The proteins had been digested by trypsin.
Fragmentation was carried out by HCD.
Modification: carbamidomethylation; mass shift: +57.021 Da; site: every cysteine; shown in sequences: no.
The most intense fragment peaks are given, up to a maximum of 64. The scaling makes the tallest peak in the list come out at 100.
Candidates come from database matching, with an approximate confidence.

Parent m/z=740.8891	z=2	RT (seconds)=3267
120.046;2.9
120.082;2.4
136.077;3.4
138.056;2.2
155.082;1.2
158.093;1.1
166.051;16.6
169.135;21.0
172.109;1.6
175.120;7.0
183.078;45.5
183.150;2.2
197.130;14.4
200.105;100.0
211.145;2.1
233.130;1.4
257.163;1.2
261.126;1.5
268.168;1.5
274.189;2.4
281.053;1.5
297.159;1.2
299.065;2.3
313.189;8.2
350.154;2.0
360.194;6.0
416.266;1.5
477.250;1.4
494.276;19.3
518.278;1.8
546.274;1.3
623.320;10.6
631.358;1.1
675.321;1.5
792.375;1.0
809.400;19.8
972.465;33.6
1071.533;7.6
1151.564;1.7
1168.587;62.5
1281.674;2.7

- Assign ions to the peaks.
  136.077 -> imm Y | 158.093 -> y1-17 | 169.135 -> internal PV-28 | 172.109 -> a2 | 175.120 -> y1 | 183.078 -> b2-17 | 183.150 -> internal IP-28 | 197.130 -> internal PV | 200.105 -> b2 | 211.145 -> internal IP | 257.163 -> y2-17 | 274.189 -> y2 | 313.189 -> b3 | 350.154 -> internal YW | 360.194 -> internal PVY | 477.250 -> y4-17 | 494.276 -> y4 | 546.274 -> internal PVYW | 623.320 -> y5 | 675.321 -> internal PVYWE | 792.375 -> y6-17 | 809.400 -> y6 | 972.465 -> y7 | 1071.533 -> y8 | 1151.564 -> y9-17 | 1168.587 -> y9 | 1281.674 -> y10

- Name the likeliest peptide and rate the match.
  AQIPVYWEGYVR
Certainty: 99%
Runners-up: none close

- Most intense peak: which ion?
  m/z 200.105 is assigned as b2, that is, the first 2 residues (AQ), charge 1+.